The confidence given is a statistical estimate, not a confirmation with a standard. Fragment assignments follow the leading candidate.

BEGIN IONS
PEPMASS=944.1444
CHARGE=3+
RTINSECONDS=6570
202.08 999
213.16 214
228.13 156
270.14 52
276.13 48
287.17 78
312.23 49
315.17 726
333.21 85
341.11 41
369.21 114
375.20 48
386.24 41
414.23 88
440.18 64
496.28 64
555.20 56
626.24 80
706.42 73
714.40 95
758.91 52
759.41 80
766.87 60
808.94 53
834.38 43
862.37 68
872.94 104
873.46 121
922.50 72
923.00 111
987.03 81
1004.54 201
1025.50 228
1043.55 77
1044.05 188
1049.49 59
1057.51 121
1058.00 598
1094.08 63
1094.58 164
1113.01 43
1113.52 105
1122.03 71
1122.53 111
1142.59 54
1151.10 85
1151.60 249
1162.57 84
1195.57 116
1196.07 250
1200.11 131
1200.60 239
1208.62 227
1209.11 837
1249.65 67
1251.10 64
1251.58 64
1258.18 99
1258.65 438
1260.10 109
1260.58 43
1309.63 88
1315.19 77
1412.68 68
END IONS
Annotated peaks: 333.21 = y3, 496.28 = y4, 706.42 = y6, 1004.54 = y9, 759.41 = y13++, 808.94 = y14++, 873.46 = y15++, 923.00 = y16++, 987.03 = y17++, 1044.05 = y18++, 1094.58 = y19++, 1151.60 = y20++, 1209.11 = y21++, 1258.65 = y22++, 1315.19 = y23++, 202.08 = b2, 315.17 = b3, 414.23 = b4, 1142.59 = y20-H2O++, 1200.11 = y21-H2O++, 1200.60 = y21-NH3++, 1249.65 = y22-H2O++, 287.17 = a3, 213.16 = internal LV, 228.13 = internal NL
Peptide matches:
1) SNLVDNTNQVEVLQ[Deamidated]RDPNSPLYSVK [65%]
2) SNLVDNTNQVEVLQRDPN[Deamidated]SPLYSVK [30%]
These differ only in where the modification sits.

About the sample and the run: Species listed for the study: Homo sapiens and Mus musculus. The enzyme used for digestion was trypsin. Analysis was carried out on Q Exactive.